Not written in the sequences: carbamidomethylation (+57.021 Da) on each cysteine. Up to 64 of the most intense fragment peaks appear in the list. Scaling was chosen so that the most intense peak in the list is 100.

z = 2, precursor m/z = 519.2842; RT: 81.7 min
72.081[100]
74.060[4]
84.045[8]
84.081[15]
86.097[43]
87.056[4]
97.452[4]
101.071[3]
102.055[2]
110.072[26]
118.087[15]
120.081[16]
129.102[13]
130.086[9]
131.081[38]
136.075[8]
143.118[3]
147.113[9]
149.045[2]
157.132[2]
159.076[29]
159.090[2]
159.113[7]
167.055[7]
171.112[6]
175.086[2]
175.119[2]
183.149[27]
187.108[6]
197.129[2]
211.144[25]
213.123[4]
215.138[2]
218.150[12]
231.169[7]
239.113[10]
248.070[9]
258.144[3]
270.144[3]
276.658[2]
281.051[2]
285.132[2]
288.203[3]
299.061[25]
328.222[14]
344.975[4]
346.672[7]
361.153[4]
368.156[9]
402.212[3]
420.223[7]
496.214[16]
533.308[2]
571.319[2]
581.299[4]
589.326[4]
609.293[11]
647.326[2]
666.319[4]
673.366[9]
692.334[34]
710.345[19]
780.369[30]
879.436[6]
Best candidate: THEQLTPLV
Confidence in the match: 0.99
Modifications: none
Elemental formula: C46H76N12O15
Theoretical neutral mass: 1036.5553 Da
Matched intensity: 54%
Bonds covered: 7 of 8
Peptide ends: one end was not made by the enzyme
Assigned peaks: 72.081 [Imm-V] | 86.097 [Imm-L/I] | 692.334 [b6-H2O] | 183.149 [PL-CO internal] | 110.072 [Imm-H] | 211.144 [PL internal] | 710.345 [b6] | 496.214 [b4] | 118.087 [y1] | 328.222 [y3] | 609.293 [b5] | 239.113 [b2] | 368.156 [b3] | 84.045 [Imm-E-H2O] | 346.672 [b6-H2O++] | 231.169 [y2] | 74.060 [a1] | 581.299 [a5] | 101.071 [Imm-Q] | 102.055 [Imm-E] | 197.129 [LT-H2O internal] | 215.138 [LT internal]

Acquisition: Digestion protease: trypsin. For these measurements the instrument was Q Exactive Plus.